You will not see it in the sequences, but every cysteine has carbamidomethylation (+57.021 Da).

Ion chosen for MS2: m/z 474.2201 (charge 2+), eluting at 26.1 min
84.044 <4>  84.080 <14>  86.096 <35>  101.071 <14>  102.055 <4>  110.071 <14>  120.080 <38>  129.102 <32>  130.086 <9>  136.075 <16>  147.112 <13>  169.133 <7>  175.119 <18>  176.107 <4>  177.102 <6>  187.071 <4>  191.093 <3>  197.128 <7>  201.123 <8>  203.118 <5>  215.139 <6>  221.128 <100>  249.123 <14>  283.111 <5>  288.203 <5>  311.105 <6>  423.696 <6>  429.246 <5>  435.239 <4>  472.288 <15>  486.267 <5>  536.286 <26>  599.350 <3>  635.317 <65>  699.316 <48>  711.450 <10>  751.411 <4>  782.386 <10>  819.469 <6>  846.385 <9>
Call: TFM(+31.99)TM(+15.99)IR (very likely)
Modified residues: dioxidation on M3 and oxidation on M5 | Calculated monoisotopic mass: 946.4252 Da | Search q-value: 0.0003 | Measured neutral mass: 946.426 Da | Order not shown by the fragments: none
Peak annotations: 86.096 [imm(L/I)] | 120.080 [imm(F)] | 175.119 [y1] | 221.128 [a2] | 249.123 [b2] | 283.111 [FM(+31.99)-CO internal] | 288.203 [y2] | 311.105 [FM(+31.99) internal] | 423.696 [y6^2] | 435.239 [y3] | 472.288 [y4-CH4SO] | 536.286 [y4] | 635.317 [y5-CH4SO] | 699.316 [y5] | 782.386 [y6-CH4SO] | 846.385 [y6]

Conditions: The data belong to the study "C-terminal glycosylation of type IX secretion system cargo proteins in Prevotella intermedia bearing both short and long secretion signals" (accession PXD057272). The sample originates from Prevotella intermedia ATCC 25611 = DSM 20706. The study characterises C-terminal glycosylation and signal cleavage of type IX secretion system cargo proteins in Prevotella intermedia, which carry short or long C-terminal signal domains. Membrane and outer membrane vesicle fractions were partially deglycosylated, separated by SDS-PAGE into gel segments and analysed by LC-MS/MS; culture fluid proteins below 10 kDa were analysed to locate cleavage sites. Experimental condition: strain: ATCC 25611; medium: brain-heart infusion and tryptic soy broth with hemin, vitamin K and cysteine; time: 24 h growth. Digestion of the proteins employed trypsin. Spectra from Orbitrap Fusion Lumos.